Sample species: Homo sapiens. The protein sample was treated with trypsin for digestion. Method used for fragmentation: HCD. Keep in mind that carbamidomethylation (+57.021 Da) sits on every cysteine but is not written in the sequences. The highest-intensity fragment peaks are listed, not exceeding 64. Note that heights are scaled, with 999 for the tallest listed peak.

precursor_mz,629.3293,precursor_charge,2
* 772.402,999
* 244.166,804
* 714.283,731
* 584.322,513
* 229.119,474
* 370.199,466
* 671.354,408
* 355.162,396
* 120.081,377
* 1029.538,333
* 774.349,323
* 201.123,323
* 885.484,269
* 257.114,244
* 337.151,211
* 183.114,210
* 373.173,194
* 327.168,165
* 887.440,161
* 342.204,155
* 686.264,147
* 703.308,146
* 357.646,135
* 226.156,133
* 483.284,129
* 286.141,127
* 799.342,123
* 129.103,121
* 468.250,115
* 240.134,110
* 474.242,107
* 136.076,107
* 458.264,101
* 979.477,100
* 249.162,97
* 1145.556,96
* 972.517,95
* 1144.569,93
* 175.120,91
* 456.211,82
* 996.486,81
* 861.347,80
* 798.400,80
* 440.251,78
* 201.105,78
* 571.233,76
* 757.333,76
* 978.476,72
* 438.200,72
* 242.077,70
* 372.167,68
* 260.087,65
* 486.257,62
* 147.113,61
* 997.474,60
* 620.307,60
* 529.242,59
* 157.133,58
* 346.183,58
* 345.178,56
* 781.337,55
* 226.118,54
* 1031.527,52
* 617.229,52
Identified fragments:
147.113: y1
244.166: y2
584.322: y5
671.354: y6
772.402: y7
885.484: y8
972.517: y9
1029.538: y10
1144.569: y11
229.119: b2
286.141: b3
373.173: b4
486.257: b5
129.103: y1-H2O
226.156: y2-H2O
355.162: b4-H2O
468.250: b5-H2O
996.486: b10-H2O
997.474: b10-NH3
201.123: a2
345.178: a4
458.264: a5
242.077: int(N[+0.9840]GS-H2O)
260.087: int(N[+0.9840]GS)
Interpretation: LN[+0.9840]GSITSPGWPK
Confidence: 99%
Chemical formula: C57H88N14O18
Calculated monoisotopic mass: 1256.6401 Da
Bonds covered: 9 of 11
From protein: Bone morphogenetic protein 1 (BMP1, P13497)
Protein positions: 598-609
Residues the ladder does not order: P8-W10